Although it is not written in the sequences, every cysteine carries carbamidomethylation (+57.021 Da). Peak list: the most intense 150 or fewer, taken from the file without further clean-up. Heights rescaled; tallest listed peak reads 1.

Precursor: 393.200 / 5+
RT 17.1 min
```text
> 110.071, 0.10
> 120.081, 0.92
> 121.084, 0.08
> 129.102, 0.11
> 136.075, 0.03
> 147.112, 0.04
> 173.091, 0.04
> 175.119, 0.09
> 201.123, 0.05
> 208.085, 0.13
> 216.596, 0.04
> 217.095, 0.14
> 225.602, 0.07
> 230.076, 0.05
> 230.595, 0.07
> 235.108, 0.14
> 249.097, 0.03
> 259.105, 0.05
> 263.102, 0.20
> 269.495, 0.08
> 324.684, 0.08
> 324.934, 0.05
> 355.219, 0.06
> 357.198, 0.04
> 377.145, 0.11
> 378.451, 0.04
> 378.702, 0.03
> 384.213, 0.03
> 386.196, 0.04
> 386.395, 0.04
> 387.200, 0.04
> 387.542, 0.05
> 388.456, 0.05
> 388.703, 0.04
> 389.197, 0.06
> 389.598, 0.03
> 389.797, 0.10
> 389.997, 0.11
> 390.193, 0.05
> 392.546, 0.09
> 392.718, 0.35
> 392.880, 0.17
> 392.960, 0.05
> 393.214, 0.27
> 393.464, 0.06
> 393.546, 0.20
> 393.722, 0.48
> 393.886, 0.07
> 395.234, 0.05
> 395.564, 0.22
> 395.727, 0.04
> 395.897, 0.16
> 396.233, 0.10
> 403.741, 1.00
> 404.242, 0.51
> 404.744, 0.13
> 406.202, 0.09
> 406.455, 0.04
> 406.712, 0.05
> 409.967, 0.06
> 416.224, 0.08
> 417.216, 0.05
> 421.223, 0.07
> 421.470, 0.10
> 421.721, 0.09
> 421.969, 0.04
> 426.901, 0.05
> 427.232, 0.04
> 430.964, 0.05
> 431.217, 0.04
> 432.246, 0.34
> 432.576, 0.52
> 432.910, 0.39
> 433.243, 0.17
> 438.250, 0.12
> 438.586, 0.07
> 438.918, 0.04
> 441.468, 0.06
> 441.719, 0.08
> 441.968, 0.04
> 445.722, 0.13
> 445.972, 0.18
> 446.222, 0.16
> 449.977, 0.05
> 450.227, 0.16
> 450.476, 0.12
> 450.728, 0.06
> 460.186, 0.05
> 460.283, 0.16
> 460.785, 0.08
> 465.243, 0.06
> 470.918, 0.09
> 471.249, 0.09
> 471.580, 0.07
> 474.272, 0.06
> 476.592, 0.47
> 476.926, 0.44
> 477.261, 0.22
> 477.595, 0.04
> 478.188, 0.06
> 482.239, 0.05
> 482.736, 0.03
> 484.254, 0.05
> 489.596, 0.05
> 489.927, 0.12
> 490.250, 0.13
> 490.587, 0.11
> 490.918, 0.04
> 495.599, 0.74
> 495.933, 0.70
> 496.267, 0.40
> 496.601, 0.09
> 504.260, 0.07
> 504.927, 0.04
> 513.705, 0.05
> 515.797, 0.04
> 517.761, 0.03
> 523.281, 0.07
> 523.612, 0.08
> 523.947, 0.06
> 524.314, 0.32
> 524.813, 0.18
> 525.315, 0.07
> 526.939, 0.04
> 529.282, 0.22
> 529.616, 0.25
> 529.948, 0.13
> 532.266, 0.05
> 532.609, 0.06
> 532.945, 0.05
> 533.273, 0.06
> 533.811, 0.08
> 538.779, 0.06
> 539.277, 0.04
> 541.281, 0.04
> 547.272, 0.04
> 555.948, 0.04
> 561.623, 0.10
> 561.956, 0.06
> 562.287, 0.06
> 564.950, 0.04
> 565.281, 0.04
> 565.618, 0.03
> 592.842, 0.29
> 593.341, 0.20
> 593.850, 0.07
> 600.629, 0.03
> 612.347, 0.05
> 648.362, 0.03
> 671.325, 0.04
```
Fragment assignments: y1 (175.119); y5(2+) (355.219); y6(2+) (403.741); y6(3+) (269.495); y7(2+) (460.283); y8(2+) (524.314); y9(2+) (592.842); y9(3+) (395.564); y10(3+) (438.250); y11(3+) (476.592); y12(3+) (495.599); y13(3+) (529.282); b2 (263.102); b3 (377.145); y8-17(2+) (515.797); y10-17(2+) (648.362); b4-18 (460.186); b9-17(2+) (513.705); a2 (235.108); precursor-18(5+) (389.598); precursor-17(5+) (389.797); internal DN (230.076); imm. H (110.071); imm. F (120.081); imm. F iso1 (121.084); precursor-17(5+) iso1 (389.997); y9(3+) iso1 (395.897); y9(3+) iso2 (396.233); y6(2+) iso1 (404.242); y6(2+) iso2 (404.744); y10(3+) iso1 (438.586); y10(3+) iso2 (438.918); y7(2+) iso1 (460.785); y11(3+) iso1 (476.926); y11(3+) iso2 (477.261); y11(3+) iso3 (477.595); y12(3+) iso1 (495.933); y12(3+) iso2 (496.267); y12(3+) iso3 (496.601); y8(2+) iso1 (524.813); y8(2+) iso2 (525.315); y13(3+) iso1 (529.616); y13(3+) iso2 (529.948); y9(2+) iso1 (593.341)
Ranking:
  FDNTGDQHQIPQRHLR, 0.99
Theoretical neutral mass: 1960.9616 Da

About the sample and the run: Conditions of this sample: run type: standard. These are HCD spectra. Source: synthetic peptides.